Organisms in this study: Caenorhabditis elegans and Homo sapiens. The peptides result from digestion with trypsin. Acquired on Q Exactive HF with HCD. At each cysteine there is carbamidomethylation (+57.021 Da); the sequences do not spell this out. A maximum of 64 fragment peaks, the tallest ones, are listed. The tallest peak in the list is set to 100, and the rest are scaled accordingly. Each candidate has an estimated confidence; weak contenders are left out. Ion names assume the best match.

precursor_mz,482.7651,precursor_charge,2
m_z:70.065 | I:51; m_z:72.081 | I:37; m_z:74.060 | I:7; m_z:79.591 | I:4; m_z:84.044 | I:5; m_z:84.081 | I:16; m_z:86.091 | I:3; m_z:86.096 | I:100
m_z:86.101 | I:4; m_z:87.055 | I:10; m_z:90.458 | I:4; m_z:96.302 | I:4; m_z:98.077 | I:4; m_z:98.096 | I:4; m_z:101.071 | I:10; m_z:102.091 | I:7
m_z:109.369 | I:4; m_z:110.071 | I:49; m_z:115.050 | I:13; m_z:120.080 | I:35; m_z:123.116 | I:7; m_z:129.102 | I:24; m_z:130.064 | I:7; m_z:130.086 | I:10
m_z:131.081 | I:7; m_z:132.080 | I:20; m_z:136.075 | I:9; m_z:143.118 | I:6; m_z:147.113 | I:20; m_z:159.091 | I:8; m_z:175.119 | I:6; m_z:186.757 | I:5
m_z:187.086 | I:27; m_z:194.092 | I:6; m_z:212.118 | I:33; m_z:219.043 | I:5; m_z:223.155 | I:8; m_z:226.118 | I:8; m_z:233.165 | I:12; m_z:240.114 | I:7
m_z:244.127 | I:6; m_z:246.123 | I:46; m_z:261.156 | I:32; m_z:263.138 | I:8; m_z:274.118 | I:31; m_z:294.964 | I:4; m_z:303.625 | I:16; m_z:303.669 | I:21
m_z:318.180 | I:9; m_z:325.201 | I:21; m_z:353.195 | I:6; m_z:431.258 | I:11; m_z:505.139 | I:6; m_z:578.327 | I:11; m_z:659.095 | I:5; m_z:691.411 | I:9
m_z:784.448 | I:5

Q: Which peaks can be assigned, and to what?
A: 84.08 = Imm-K-NH3; 86.10 = Imm-L/I; 87.06 = Imm-N; 120.08 = Imm-F; 129.10 = y1-H2O; 130.09 = y1-NH3; 147.11 = y1; 159.09 = Imm-W; 244.13 = y2-NH3; 246.12 = a2; 261.16 = y2; 274.12 = b2; 318.18 = internal LFG; 431.26 = y4; 578.33 = y5; 691.41 = y6

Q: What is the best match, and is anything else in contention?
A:
#1 SWLFGINK (0.95)

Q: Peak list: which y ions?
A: y1, y2, y4, y5 and y6.

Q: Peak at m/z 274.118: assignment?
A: The signal at m/z 274.118 corresponds to b2, namely the first 2 residues (SW), charge 1+.

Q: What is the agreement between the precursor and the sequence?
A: Calculated m/z: 482.7662; error: -2.2 ppm.